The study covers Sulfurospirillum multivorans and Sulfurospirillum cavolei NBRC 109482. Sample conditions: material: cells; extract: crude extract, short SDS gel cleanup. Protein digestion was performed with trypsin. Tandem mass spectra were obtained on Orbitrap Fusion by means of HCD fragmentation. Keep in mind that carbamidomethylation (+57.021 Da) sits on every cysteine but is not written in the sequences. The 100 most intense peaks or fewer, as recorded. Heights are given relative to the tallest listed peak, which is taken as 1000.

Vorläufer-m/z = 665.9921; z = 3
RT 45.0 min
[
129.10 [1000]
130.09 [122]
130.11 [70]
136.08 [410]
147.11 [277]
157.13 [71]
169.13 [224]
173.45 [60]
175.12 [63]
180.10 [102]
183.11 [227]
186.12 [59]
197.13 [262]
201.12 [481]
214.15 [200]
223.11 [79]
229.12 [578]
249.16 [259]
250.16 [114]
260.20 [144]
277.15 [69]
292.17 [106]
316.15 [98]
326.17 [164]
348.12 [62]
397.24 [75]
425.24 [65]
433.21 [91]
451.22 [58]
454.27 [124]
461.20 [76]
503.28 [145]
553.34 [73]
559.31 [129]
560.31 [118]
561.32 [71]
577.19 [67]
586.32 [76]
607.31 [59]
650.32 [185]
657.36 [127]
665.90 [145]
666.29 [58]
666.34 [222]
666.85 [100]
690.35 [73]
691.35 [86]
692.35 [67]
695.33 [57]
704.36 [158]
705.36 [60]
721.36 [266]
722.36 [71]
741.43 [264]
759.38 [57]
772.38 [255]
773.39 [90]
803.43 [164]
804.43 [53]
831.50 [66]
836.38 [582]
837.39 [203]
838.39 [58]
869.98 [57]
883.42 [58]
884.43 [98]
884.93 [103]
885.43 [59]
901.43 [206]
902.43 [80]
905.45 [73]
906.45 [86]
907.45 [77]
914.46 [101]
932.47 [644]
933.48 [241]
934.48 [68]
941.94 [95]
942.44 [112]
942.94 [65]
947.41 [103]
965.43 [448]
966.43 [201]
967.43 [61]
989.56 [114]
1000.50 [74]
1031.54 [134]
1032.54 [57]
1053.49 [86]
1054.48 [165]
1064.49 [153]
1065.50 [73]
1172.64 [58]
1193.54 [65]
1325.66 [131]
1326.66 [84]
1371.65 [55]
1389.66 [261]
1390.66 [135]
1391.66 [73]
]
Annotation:
- y1, 147.11
- y2, 260.20
- y4, 503.28
- y5, 650.32
- y6, 721.36
- y7, 836.38
- y8, 965.43
- y9, 1064.49
- y10, 1193.54
- y12, 1389.66
- y12^2, 695.33
- y13^2, 759.38
- y15^2, 884.43
- y16^2, 941.94
- b2, 229.12
- b3, 316.15
- b5, 607.31
- b6, 704.36
- b7, 803.43
- b8, 932.47
- b9, 1031.54
- y1-H2O, 129.10
- y1-NH3, 130.09
- y5-CH4SO, 586.32
- y6-CH4SO, 657.36
- y7-CH4SO, 772.38
- y8-CH4SO, 901.43
- y8-H2O, 947.41
- y9-CH4SO, 1000.50
- y12-CH4SO, 1325.66
- y12-H2O, 1371.65
- b4-H2O, 461.20
- b8-H2O, 914.46
- a2, 201.12
- int(PV-CO), 169.13
- int(PV), 197.13
- int(YK), 292.17
- int(PVE), 326.17
- int(PVEV), 425.24
- int(KPVE), 454.27
- imm Y, 136.08
- y1-H2O+i, 130.11
- b6+i, 705.36
- y6+i, 722.36
- y7-CH4SO+i, 773.39
- b7+i, 804.43
- y7+i, 837.39
- y7+2i, 838.39
- y15^2+i, 884.93
- y15^2+2i, 885.43
- y8-CH4SO+i, 902.43
- b8+i, 933.48
- b8+2i, 934.48
- y16^2+i, 942.44
- y16^2+2i, 942.94
- y8+i, 966.43
- y8+2i, 967.43
- b9+i, 1032.54
- y9+i, 1065.50
- y12-CH4SO+i, 1326.66
- y12+i, 1390.66
- y12+2i, 1391.66
Ranking:
  LDSYKPVEVEDAM[+15.9949]NELK [confident, 99%]
Modified residues: oxidation on M13
Calculated monoisotopic mass: 1994.9507 Da
Intensity explained: 74%
Bonds covered: 15 of 16
Source protein: Ribosome hibernation promoting factor (SMUL_1089, A0AA86DZ36)
Position in protein: 124-140
Taxon: Sulfurospirillum multivorans
Residues whose order the peaks leave open: N14-E15